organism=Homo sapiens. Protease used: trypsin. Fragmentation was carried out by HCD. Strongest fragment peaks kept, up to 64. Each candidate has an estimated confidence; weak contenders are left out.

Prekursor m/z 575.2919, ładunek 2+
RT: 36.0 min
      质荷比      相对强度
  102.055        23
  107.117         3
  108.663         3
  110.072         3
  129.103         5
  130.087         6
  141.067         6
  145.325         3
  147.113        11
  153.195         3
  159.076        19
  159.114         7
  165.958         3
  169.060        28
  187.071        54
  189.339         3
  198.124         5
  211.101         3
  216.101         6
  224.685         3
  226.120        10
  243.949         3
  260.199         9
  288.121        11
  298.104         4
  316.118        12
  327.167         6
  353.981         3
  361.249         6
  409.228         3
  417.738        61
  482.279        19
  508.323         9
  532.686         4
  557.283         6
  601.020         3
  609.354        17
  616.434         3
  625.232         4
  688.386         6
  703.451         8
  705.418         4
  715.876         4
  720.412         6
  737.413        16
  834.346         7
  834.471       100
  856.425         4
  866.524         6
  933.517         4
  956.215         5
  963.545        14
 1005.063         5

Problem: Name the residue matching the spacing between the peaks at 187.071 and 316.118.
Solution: The spacing comes out at 129.047. That corresponds to glutamate (E), residue mass 129.043.

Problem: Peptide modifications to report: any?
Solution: Yes, as follows: acetylation on the N-terminus.

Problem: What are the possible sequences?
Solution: (ac)-SGEPQTFTLK (99%)

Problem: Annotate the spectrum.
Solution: y7 834.471, y7^2+ 417.738, b2 187.071, b2-H2O 169.060, a1 102.055, a2 159.076, y5 609.354, y6 737.413, b3 316.118, a3 288.121, y1 147.113, internal PQ 226.120, y4 508.323, y2 260.199, y3 361.249, internal PQT 327.167, y1-NH3 130.087, y1-H2O 129.103, internal PQ-CO 198.124, b3-H2O 298.104, y7-NH3^2+ 409.228

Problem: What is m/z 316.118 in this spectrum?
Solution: m/z 316.118, ion b3, the first 3 residues (SGE), charge 1+.

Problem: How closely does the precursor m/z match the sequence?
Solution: theoretical_mz=575.2930; error=-1.8 ppm.

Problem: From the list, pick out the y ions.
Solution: y1, y2, y3, y4, y5, y6 and y7.

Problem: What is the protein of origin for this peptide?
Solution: Integrin beta-1 (ITGB1, P05556), residues 125 to 134.